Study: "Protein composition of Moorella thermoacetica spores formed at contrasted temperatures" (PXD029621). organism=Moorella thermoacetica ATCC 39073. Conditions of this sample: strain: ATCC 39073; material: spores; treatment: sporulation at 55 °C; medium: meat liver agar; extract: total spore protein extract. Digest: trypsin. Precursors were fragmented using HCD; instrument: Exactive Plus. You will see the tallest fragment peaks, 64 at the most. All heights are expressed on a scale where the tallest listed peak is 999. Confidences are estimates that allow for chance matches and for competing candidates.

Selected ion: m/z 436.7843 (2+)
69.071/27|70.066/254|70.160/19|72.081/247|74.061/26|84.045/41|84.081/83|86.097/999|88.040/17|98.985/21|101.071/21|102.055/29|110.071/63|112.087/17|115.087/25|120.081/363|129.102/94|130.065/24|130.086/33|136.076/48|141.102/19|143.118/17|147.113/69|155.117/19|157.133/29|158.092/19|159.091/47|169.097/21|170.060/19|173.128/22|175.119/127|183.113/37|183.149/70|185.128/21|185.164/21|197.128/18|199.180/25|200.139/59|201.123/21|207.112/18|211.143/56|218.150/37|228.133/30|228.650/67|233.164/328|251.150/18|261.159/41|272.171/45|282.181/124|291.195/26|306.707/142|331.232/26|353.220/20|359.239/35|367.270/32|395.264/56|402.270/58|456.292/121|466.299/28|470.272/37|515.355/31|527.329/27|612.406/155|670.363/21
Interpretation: FIPLALAK
Match probability: 99%
Molecular formula: C44H73N9O9
Calculated mass: 871.5531 Da
Error: +1.1 ppm
Intensity explained: 67%
Bond coverage: 6 of 7
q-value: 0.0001
Precursor neutral mass: 871.554 Da
Annotation: immonium P (70.07); immonium K-NH3 (84.08); immonium L/I (86.10); immonium F (120.08); y(1)-H2O (129.10); y(1)-NH3 (130.09); y(1) (147.11); internal-LA-CO (157.13); internal-IP-CO (183.15); internal-LA (185.13); y(2)-H2O (200.14); y(2)-NH3 (201.12); internal-IP (211.14); y(2) (218.15); a(2) (233.16); b(2) (261.16); internal-PLA (282.18); y(6)^2+ (306.71); y(3) (331.23); internal-IPLA (395.26); y(4) (402.27); internal-PLALA (466.30); y(5) (515.36); y(6) (612.41)
Looks chimeric with: WIRDVLAPALR [z=3] - y(1) (175.12); y(3) (359.24); y(4) (456.29); y(5) (527.33); b(5) (670.36)